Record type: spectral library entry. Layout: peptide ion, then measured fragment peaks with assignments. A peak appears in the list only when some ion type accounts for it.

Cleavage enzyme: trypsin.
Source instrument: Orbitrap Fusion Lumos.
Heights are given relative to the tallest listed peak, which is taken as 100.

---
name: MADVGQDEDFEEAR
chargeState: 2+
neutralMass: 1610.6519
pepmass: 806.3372
mz: [175.090, 175.119, 187.070, 203.085, 246.156, 318.112, 375.199, 651.311, 766.341, 797.328, 895.379, 1010.408, 1138.470, 1178.451, 1195.486, 1294.559, 1409.572]
rel_int: [9, 11, 5, 14, 16, 62, 9, 22, 11, 4, 23, 33, 11, 8, 100, 19, 12]
assignment: ["a2", "y1", "AD internal", "b2", "y2", "b3", "y3", "y5", "y6", "precursor-H2O++", "y7", "y8", "y9", "y10-NH3", "y10", "y11", "y12"]
Match probability: 99%